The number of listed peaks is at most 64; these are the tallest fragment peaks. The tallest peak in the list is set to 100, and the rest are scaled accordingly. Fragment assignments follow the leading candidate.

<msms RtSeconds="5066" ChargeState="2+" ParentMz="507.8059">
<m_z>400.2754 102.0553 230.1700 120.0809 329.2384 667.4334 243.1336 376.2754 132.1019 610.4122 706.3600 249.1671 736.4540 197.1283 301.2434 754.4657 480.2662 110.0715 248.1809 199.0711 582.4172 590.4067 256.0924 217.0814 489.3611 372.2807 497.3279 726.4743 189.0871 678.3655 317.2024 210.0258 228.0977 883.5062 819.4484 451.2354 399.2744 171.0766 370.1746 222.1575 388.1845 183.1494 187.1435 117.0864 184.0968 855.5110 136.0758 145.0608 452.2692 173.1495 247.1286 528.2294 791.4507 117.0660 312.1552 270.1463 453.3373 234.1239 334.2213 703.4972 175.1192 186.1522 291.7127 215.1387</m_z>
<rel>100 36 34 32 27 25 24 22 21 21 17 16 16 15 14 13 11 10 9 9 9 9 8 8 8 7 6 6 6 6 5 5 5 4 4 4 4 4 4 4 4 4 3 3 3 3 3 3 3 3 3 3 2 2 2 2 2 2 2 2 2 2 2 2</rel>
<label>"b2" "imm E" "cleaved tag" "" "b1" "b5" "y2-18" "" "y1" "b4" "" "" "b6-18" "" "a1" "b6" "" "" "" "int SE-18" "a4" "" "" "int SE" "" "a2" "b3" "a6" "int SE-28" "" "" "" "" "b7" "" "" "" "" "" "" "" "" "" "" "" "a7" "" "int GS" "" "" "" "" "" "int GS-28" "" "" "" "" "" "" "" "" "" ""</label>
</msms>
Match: (+229.16)-VAPLGSEL
Confidence: 99%
Modifications: a TMT 6/10/11-plex tag on the N-terminus
Elemental formula: C43[13C]4H80N9[15N]O14
Theoretical neutral mass: 1013.5960 Da
Share of listed intensity explained: 61%
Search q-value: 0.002
Source protein: Apolipoprotein A-I (APOA1, P02648)
Specificity: one end was not made by the enzyme

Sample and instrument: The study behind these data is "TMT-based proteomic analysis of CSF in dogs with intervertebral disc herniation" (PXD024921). The sample originates from Canis lupus familiaris. Recorded for this sample: material: cerebrospinal fluid; multiplexed groups: intervertebral disc herniation and healthy control, with pooled internal standard. The digest was prepared with trypsin. For these measurements the instrument was Q Exactive Plus.